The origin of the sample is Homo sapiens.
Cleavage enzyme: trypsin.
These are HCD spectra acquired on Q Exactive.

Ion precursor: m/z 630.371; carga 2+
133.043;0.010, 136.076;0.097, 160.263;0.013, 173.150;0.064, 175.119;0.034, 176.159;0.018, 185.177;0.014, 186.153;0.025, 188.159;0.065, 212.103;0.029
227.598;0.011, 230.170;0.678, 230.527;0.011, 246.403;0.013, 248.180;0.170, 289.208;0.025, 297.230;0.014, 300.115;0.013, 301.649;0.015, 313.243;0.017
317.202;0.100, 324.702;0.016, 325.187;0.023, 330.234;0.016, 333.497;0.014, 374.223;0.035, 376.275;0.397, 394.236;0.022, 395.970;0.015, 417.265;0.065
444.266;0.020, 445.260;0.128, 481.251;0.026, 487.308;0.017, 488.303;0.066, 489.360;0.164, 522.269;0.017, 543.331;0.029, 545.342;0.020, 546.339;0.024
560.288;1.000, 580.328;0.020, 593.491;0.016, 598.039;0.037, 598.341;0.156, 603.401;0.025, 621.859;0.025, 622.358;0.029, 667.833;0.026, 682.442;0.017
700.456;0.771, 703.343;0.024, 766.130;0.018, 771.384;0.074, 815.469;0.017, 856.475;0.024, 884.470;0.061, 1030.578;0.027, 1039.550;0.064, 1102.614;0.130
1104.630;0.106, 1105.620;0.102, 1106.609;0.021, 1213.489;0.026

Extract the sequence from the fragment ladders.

Since the precursor at m/z 630.371 has charge 2+, its neutral mass is 1258.727 Da.

y ladder from the C-terminus, baseline water + proton = 19.018:
y1 376.275: +357.257 = K(+229.16)
y2 489.360: +113.085 = L/I
y3 603.401: +114.041 = N
y4 700.456: +97.055 = P
Intact peptide (MH+) less the final y ion: 559.28 = a gap, not read here

b fragments, read from the N-terminus, starting with one proton (1.007):
b1 317.202: +316.195 = S with the terminal +229.16
b2 374.223: +57.021 = G
b3 445.260: +71.037 = A
b4 560.288: +115.028 = D
b6 771.384: +211.096 = a gap consistent with N + P
b7 884.470: +113.086 = L/I
Last b ion to whole peptide (MH+, less water): 357.25 = K(+229.16)

Matched peptide: [TMT6plex]-SGADPNLK[TMT6plex]. Calculated mass: 1258.729 Da. Caveat: nothing in these steps tells L from I.

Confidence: very high
Marked peaks: internal PN = 212.103; whole tag = 230.170; a1 = 289.208; b1 = 317.202; internal PNL = 325.187; b2 = 374.223; y1 = 376.275; a3 = 417.265; b3 = 445.260; y2 = 489.360; b4 = 560.288; y3 = 603.401; prec-NH3++ = 621.859; prec-NH3++ isotope = 622.358; y4-H2O = 682.442; y4 = 700.456; b6 = 771.384; a7 = 856.475; b7 = 884.470